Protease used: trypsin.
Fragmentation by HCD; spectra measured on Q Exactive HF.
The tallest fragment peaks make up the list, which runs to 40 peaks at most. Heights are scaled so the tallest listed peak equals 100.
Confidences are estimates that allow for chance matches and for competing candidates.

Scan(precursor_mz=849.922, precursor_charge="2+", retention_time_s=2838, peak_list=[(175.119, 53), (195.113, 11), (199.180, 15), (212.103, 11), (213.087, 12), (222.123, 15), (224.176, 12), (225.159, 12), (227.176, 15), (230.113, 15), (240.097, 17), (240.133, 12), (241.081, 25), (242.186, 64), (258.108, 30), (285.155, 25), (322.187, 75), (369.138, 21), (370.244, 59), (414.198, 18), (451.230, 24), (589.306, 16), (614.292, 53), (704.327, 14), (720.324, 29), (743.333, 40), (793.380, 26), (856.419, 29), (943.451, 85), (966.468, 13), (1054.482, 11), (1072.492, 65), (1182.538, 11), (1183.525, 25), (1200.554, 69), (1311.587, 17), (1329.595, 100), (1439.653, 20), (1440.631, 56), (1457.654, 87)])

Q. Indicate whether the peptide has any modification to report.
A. No, none to report.

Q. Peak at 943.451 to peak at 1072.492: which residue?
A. It works out to 129.041, which fits glutamate (E) (residue mass 129.043).

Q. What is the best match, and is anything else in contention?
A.
- LKQEQESLEYEFR | 99%

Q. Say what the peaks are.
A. y1 = 175.119, b2-H2O = 224.176, b2-NH3 = 225.159, int(QE-CO) = 230.113, int(QE-H2O) = 240.097, b2 = 242.186, int(QE) = 258.108, y2 = 322.187, b3 = 370.244, y3 = 451.230, y4 = 614.292, y11-H2O++ = 720.324, y5 = 743.333, y12++ = 793.380, y6 = 856.419, y7 = 943.451, y8-H2O = 1054.482, y8 = 1072.492, y9-H2O = 1182.538, y9-NH3 = 1183.525, y9 = 1200.554, y10-H2O = 1311.587, y10 = 1329.595, y11-H2O = 1439.653, y11-NH3 = 1440.631, y11 = 1457.654

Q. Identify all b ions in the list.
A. b2 and b3.

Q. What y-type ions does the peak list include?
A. y1, y2, y3, y4, y5, y6, y7, y8, y9, y10, y11 and y12.

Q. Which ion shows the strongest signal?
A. m/z 1329.595 is assigned as y10, that is, the last 10 residues (EQESLEYEFR), charge 1+.

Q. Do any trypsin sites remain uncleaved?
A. Missed after K2; count 1.